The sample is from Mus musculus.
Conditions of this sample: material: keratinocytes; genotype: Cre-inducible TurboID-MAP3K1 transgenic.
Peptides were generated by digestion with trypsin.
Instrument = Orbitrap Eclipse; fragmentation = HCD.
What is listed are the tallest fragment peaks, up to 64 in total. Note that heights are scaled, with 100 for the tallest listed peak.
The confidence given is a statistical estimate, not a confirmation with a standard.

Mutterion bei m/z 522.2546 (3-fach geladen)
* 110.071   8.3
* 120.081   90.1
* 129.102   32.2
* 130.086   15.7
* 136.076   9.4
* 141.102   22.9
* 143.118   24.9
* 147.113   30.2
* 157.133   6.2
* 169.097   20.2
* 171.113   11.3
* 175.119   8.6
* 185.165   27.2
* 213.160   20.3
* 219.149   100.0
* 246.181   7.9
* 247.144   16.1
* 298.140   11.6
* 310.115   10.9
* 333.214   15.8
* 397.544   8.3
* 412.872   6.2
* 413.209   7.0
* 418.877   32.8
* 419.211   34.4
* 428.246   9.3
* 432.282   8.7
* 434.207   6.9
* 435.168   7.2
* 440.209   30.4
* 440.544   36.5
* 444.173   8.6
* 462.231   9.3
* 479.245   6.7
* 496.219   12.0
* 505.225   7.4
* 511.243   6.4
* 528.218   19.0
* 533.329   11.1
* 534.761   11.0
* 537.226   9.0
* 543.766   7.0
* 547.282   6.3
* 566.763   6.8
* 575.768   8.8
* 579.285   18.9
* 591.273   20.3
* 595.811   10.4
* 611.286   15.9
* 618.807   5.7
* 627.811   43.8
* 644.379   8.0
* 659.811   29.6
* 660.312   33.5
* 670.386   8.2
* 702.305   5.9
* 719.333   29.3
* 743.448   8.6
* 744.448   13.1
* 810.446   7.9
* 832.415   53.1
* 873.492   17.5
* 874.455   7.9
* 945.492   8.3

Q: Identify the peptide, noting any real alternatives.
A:
1. FVPAEM[+15.9949]GM[+15.9949]HTVSVK - 0.99

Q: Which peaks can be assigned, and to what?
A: 147.113 = y(1); 246.181 = y(2); 333.214 = y(3); 432.282 = y(4); 533.329 = y(5); 670.386 = y(6); 511.243 = y(9)++; 575.768 = y(10)++; 611.286 = y(11)++; 659.811 = y(12)++; 440.209 = y(12)+++; 247.144 = b(2); 129.102 = y(1)-H2O; 130.086 = y(1)-NH3; 810.446 = y(8)-CH4SO; 479.245 = y(9)-CH4SO++; 543.766 = y(10)-CH4SO++; 566.763 = y(10)-H2O++; 579.285 = y(11)-CH4SO++; 627.811 = y(12)-CH4SO++; 219.149 = a(2); 298.140 = internal-PAE; 110.071 = Imm-H; 120.081 = Imm-F; 440.544 = y(12)+++ M+1; 660.312 = y(12)++ M+1